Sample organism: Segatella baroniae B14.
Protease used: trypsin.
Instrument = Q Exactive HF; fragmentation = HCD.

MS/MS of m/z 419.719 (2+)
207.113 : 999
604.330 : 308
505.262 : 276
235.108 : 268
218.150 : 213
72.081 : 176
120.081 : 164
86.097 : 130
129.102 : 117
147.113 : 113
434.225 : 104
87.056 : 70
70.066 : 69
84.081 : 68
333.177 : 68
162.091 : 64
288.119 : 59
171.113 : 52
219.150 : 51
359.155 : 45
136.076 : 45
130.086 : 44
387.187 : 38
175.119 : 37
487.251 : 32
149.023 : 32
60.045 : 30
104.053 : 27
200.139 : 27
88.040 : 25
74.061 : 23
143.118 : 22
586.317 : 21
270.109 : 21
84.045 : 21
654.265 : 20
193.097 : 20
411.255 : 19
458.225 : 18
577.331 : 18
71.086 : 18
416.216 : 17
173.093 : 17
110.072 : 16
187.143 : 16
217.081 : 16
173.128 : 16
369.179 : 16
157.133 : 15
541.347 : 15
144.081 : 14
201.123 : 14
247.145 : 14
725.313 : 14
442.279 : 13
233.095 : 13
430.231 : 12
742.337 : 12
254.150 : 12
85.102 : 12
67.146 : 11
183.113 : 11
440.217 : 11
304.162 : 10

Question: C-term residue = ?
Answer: Lysine, symbol K.

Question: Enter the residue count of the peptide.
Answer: A total of 8 residues.

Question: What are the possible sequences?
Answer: SFVATDAK
Certainty: 0.99

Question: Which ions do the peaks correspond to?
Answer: 147.11: y1, 218.15: y2, 333.18: y3, 434.23: y4, 505.26: y5, 604.33: y6, 235.11: b2, 129.10: y1-18, 130.09: y1-17, 200.14: y2-18, 201.12: y2-17, 416.22: y4-18, 487.25: y5-18, 586.32: y6-18, 60.05: a1, 207.11: a2, 143.12: int(VA-28), 171.11: int(VA), 173.09: int(AT), 217.08: int(TD), 219.15: int(FV-28), 247.15: int(FV), 270.11: int(ATD-18), 288.12: int(ATD), 359.16: int(ATDA), 387.19: int(VATD), 72.08: imm(V), 74.06: imm(T), 84.08: imm(K-17), 88.04: imm(D), 120.08: imm(F)

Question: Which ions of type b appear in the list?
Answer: b2.